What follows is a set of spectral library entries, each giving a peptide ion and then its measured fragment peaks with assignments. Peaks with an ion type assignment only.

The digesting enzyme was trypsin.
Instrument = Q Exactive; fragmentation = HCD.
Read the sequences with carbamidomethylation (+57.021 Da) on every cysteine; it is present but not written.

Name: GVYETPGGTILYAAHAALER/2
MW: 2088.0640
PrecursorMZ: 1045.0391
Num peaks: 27
129.1028 359 a_2
136.0759 889 Y immonium
155.0802 88 int. PG
175.1195 224 y_1
185.1288 132 int. AL
212.1028 101 int. PGG
215.1389 93 int. TI
265.1185 134 int. YE-CO
293.1138 531 int. YE
313.1524 101 int. TPGG
320.1608 183 b_3
376.1512 151 int. YET-H2O
394.1615 144 int. YET
421.2094 89 a_4
426.2352 92 int. PGGTI
449.2037 102 b_4
532.2410 88 b_5-H2O
559.3154 152 y_5
696.3790 171 y_6
767.4164 228 y_7
770.4255 137 y_15++
838.4510 269 y_8
1001.5129 384 y_9
1114.6007 300 y_10
1227.6791 202 y_11
1539.8296 999 y_15
1640.8896 163 y_16
Confidence: very strong

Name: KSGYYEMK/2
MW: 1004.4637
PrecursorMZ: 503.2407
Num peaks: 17
129.1026 999 y_1-H2O
130.0865 343 y_1-NH3
136.0760 393 Y immonium
147.1129 412 y_1
199.1086 42 b_2-NH3
260.1407 35 y_2-H2O
278.1536 276 y_2
308.1249 103 int. SGY
384.1548 47 int. GYY
389.1862 86 y_3-H2O
407.1964 62 y_3
513.1960 33 int. GYYE
570.2589 67 y_4
728.3234 63 b_6
790.3378 100 y_6
859.3660 37 b_7
877.3796 226 y_7
Confidence: very strong

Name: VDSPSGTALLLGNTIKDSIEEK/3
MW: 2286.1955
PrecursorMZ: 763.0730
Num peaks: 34
129.1026 807 y_1-H2O
130.0865 360 y_1-NH3
147.1129 548 y_1
157.0976 462 int. SP-CO
157.1339 192 int. AL-CO
167.0815 145 int. SP-H2O
185.0923 384 int. SP
185.1283 200 int. AL
187.1080 485 a_2
187.1449 337 int. TI-CO
199.1808 409 int. LL-CO
201.1230 176 int. SI
215.1031 999 b_2
215.1390 190 int. TI
227.1756 284 int. LL
258.1460 277 y_2-H2O
276.1555 334 y_2
302.1342 163 b_3
343.1621 151 int. PSGT
387.1891 204 y_3-H2O
527.2814 218 int. PSGTAL
605.3135 309 y_5
673.8633 196 y_12++
720.3421 252 y_6
730.4026 164 y_13++
822.4651 149 y_15++
848.4400 273 y_7
945.0196 232 y_18++
993.5371 229 y_19++
1062.5764 237 y_9
1216.6190 168 y_11-NH3
1233.6340 791 y_11
1346.7161 409 y_12
1459.8157 166 y_13
Confidence: very strong

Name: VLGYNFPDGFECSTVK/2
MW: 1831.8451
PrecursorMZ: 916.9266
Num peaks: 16
120.0809 291 F immonium
129.1024 309 y_1-H2O
130.0864 145 y_1-NH3
136.0757 457 Y immonium
147.1127 178 y_1
185.1649 526 a_2
213.1593 305 b_2
270.1802 394 b_3
335.1349 264 int. GYN
434.2612 89 y_4
482.2020 130 int. GYNF
594.2920 101 y_5
927.4250 250 y_8
1042.4507 99 y_9
1139.5033 999 y_10
1286.5780 118 y_11
Confidence: very strong

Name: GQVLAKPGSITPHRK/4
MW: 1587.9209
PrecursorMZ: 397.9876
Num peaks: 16
129.1026 999 y_1-H2O
130.0867 88 y_1-NH3
147.1129 121 y_1
158.0922 48 a_2
169.0610 172 b_2-NH3
186.0876 194 b_2
224.1028 31 int. PGS-H2O
242.1137 56 int. PGS
269.1670 45 y_4++
303.2133 35 y_2
440.2749 63 y_3
496.7861 145 y_9++
537.3266 378 y_4
638.3748 89 y_5
895.5131 55 y_8
992.5654 91 y_9
Confidence: very strong